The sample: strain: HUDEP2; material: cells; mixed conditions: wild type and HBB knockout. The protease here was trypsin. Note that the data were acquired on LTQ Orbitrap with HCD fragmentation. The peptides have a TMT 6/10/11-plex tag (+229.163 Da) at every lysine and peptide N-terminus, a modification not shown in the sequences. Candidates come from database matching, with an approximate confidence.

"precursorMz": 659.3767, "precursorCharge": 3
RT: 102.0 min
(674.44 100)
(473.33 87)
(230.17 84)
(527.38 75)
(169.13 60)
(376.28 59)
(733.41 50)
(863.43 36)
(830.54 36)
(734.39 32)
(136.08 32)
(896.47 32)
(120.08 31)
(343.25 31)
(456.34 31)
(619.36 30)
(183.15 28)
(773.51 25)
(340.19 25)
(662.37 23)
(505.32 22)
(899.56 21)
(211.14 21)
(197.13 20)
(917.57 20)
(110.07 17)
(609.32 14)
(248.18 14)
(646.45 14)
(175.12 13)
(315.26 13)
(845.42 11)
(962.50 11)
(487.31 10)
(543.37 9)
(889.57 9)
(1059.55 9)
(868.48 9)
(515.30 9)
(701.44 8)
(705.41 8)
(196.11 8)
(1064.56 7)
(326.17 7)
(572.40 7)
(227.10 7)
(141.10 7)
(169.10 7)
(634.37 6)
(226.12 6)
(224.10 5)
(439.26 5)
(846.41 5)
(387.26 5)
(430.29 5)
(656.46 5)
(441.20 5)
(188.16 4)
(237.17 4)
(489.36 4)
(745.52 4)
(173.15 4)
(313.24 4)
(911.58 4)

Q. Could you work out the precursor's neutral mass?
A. Neutral mass: 1975.108 Da; formula: (m/z − 1.00728) × 3.

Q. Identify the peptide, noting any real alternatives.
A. IIAFVGSPVEDNEK
Certainty: 0.99

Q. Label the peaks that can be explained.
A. 120.08: Imm-F | 169.13: PV-CO internal | 197.13: PV internal | 230.17: tag ion | 315.26: a1 | 326.17: PVE internal | 343.25: b1 | 376.28: y1 | 441.20: PVED internal | 456.34: b2 | 487.31: y2-H2O | 505.32: y2 | 527.38: b3 | 619.36: y3 | 646.45: a4 | 674.44: b4 | 734.39: y4 | 745.52: a5 | 773.51: b5 | 830.54: b6 | 845.42: y5-H2O | 846.41: y5-NH3 | 863.43: y5 | 889.57: a7 | 899.56: b7-H2O | 917.57: b7 | 962.50: y6 | 1059.55: y7